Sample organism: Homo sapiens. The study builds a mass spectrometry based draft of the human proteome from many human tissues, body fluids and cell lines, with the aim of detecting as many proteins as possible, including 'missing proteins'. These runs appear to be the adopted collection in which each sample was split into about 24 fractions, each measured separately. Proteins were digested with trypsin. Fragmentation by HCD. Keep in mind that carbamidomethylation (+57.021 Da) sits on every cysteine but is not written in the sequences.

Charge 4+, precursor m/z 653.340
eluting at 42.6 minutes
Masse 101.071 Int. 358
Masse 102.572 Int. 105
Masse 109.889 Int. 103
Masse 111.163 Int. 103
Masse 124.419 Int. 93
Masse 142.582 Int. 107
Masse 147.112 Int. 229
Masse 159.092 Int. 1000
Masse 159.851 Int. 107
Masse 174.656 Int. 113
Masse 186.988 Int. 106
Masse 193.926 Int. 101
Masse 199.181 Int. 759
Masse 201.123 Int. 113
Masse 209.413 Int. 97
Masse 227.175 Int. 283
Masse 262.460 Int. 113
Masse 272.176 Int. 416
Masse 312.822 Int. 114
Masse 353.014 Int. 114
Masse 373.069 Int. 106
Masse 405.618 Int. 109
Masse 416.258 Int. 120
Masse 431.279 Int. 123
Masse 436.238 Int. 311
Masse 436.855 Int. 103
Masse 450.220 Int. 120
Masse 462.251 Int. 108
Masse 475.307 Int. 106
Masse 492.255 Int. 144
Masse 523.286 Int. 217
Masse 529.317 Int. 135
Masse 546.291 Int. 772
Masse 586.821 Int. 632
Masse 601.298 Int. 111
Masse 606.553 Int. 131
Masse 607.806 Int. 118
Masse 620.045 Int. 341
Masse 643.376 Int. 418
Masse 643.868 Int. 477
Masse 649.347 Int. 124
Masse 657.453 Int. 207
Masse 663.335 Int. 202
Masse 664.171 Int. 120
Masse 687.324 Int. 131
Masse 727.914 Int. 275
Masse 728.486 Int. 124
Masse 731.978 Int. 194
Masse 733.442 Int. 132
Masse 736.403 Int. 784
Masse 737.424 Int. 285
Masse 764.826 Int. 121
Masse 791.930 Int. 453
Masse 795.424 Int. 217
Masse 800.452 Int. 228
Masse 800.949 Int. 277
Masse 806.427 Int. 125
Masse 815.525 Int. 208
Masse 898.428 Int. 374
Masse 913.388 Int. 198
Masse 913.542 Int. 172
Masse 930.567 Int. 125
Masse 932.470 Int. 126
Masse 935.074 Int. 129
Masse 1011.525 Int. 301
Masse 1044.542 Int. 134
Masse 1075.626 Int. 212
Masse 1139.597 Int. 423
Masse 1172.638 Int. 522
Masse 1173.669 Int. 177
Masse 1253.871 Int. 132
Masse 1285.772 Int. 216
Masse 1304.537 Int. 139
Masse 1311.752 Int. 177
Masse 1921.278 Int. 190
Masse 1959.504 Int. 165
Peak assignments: Q immonium at 101.071; y1 at 147.112; W immonium at 159.092; a2 at 199.181; b2 at 227.175; y3 at 431.279; y9++ at 529.317; y10++ at 586.821; y11++ at 643.376; y5 at 657.453; b11++ at 663.335; y6 at 728.486; y12++ at 736.403; y13-NH3++ at 791.930; y13++ at 800.452; y13++ isotope at 800.949; y7 at 815.525; b15++ at 898.428; y10 at 1172.638
Top candidate: ILNAHM[+15.9949]DSLQWIDQNSALLQRK - 90%
PTMs: oxidation on M6 | Chemical formula: C113H184N34O35S | Bond coverage: 11 of 21 | Protein match: Nuclear pore glycoprotein p62 (NUP62, P37198) | Organism: Homo sapiens | Order not fixed by the main ion series: N3-L9, Q14-N15, Q20-R21